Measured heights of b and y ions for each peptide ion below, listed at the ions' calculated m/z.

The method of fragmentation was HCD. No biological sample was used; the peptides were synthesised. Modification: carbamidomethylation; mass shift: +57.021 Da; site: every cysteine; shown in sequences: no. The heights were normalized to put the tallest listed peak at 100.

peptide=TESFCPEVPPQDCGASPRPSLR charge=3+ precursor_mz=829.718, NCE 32
175.1190 7 = y1
231.0975 13 = b2
318.1296 10 = b3
465.1980 2 = b4
472.2878 5 = y4
550.7851 17 = y10^2+
672.3279 2 = y12^2+
720.8542 11 = y13^2+
769.3806 100 = y14^2+
818.9149 15 = y15^2+
883.4362 3 = y16^2+
931.9625 76 = y17^2+
1011.9778 9 = y18^2+
1085.5121 5 = y19^2+
1100.5630 11 = y10
1129.0281 4 = y20^2+
1537.7540 3 = y14

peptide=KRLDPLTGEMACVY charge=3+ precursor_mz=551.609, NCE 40
182.0812 100 = y1
281.1496 13 = y2
285.2033 2 = b2
362.2292 2 = b6^2+
412.7531 4 = b7^2+
441.2638 9 = b8^2+
505.7851 53 = b9^2+
513.3143 46 = b4
571.3054 17 = b10^2+
606.8239 9 = b11^2+
610.3671 3 = b5
723.4512 14 = b6
824.4988 5 = b7
881.5203 6 = b8
1010.5629 29 = b9
1141.6034 4 = b10
1212.6405 7 = b11

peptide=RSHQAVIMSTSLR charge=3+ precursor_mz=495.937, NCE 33
175.1190 18 = y1
191.1033 2 = b3^2+
244.1404 1 = b2
255.1326 57 = b4^2+
288.2030 2 = y2
290.6512 100 = b5^2+
340.1854 40 = b6^2+
375.2350 6 = y3
381.1993 18 = b3
396.7274 8 = b7^2+
476.2827 9 = y4
509.2579 5 = b4
553.3054 1 = y10^2+
563.3148 47 = y5
580.2950 24 = b5
679.3634 29 = b6
694.3552 66 = y6
792.4475 7 = b7
807.4393 42 = y7
906.5077 11 = y8
977.5448 6 = y9

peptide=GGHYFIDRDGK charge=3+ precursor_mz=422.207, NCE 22
115.0502 1 = b2
147.1128 5 = y1
204.1343 44 = y2
238.1348 8 = y4^2+
252.1091 18 = b3
352.1903 3 = y6^2+
415.1725 5 = b4
425.7245 10 = y7^2+
475.2623 3 = y4
507.2562 39 = y8^2+
531.2436 100 = b9^2+
559.7543 9 = b10^2+
562.2408 9 = b5
575.7856 9 = y9^2+
590.2892 8 = y5
703.3734 4 = y6
790.3519 3 = b7

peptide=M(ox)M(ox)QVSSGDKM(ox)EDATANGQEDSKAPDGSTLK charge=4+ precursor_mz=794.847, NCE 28
147.1128 12 = y1
295.0781 47 = b2
423.1367 27 = b3
502.2746 11 = y10^2+
505.2980 22 = y5
522.2051 32 = b4
636.7489 12 = b11^2+
694.2623 18 = b12^2+
716.8494 21 = y14^2+
717.3777 48 = y7
729.7809 8 = b13^2+
770.3569 25 = y22^3+
773.8708 24 = y15^2+
788.4149 34 = y8
809.3893 31 = y16^2+
827.7064 18 = y24^3+
856.7170 29 = y25^3+
859.9132 39 = y17^2+
868.3175 12 = b8
885.7277 100 = y26^3+
891.3634 12 = b25^3+
895.4318 26 = y18^2+
918.7505 43 = y27^3+
952.9453 25 = y19^2+
961.4367 56 = y28^3+
996.4125 9 = b9
1010.4485 13 = y29^3+
1017.4666 24 = y20^2+
1090.9843 11 = y21^2+

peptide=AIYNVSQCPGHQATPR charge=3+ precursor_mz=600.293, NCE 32
175.1190 7 = y1
185.1284 27 = b2
272.1717 19 = y2
348.1918 6 = b3
355.1906 6 = y6^2+
373.2194 11 = y3
383.7014 3 = y7^2+
432.2278 26 = y8^2+
444.2565 12 = y4
462.2347 6 = b4
512.2431 33 = y9^2+
572.3151 22 = y5
576.2723 10 = y10^2+
619.7884 96 = y11^2+
669.3226 43 = y12^2+
709.3740 9 = y6
726.3441 37 = y13^2+
764.3541 5 = b14^2+
766.3954 9 = y7
807.8757 41 = y14^2+
863.4482 100 = y8
1023.4789 33 = y9
1151.5375 8 = y10
1238.5695 19 = y11
1337.6379 3 = y12

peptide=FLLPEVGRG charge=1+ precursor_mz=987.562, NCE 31
261.1598 50 = b2
289.1619 16 = y3
374.2438 17 = b3
388.2303 100 = y4
614.3256 78 = y6
699.4076 23 = b6
912.5302 28 = b8

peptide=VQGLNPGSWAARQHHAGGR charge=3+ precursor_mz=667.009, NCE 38
175.1190 34 = y1
228.1343 28 = b2
285.1557 28 = b3
360.1990 10 = y4
497.2579 16 = y5
530.7790 9 = y10^2+
634.3168 14 = y6
667.3347 56 = y12^2+
695.8454 14 = y13^2+
744.3718 100 = y14^2+
762.3754 12 = y7
801.3932 43 = y15^2+
857.9353 9 = y16^2+
886.4460 87 = y17^2+

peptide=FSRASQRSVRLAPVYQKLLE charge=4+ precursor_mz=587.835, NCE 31
148.0604 22 = y1
261.1445 30 = y2
374.2286 2 = y3
391.2088 1 = b3
392.5513 2 = b10^3+
417.2225 1 = b7^2+
430.2459 2 = b11^3+
453.9250 4 = b12^3+
460.7385 1 = b8^2+
486.2759 1 = b13^3+
495.2870 1 = y8^2+
502.3235 1 = y4
519.2987 10 = b14^3+
573.6531 17 = b15^3+
587.3475 43 = y10^2+
616.3394 43 = b16^3+
630.3821 1 = y5
653.3776 7 = y17^3+
659.0377 100 = b17^3+
696.7324 45 = b18^3+
734.4219 7 = y19^3+
734.4271 7 = b19^3+
793.4454 3 = y6
859.9761 2 = b15^2+
924.0054 3 = b16^2+
988.0529 2 = b17^2+

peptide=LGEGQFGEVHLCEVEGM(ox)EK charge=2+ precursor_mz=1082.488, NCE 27
276.1554 15 = y2
357.1768 10 = b4
423.1908 12 = y3
480.2122 88 = y4
485.2354 30 = b5
609.2549 47 = y5
632.3038 18 = b6
708.3232 33 = y6
766.8396 10 = y13^2+
818.3679 31 = b8
837.3658 19 = y7
840.3738 26 = y14^2+
904.4031 10 = y15^2+
917.4363 35 = b9
932.9138 51 = y16^2+
997.3965 69 = y8
1009.4351 21 = b18^2+
1025.9459 20 = y18^2+
1054.4952 61 = b10
1110.4806 45 = y9
1167.5793 46 = b11
1247.5394 100 = y10
1327.6100 15 = b12
1346.6079 38 = y11
1456.6526 23 = b13
1475.6505 9 = y12
1532.6720 45 = y13
1555.7209 33 = b14
1679.7404 32 = y14
1684.7635 43 = b15

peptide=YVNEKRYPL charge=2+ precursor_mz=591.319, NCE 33
229.1547 20 = y2
263.1390 18 = b2
338.7107 1 = y5^2+
377.1819 6 = b3
392.2180 4 = y3
395.7140 2 = b6^2+
403.2320 4 = y6^2+
460.2534 39 = y7^2+
477.2456 1 = b7^2+
506.2245 1 = b4
509.7876 30 = y8^2+
525.7720 1 = b8^2+
548.3191 12 = y4
676.4141 33 = y5
790.4206 8 = b6
805.4567 21 = y6
919.4996 100 = y7
953.4839 6 = b7
1018.5680 8 = y8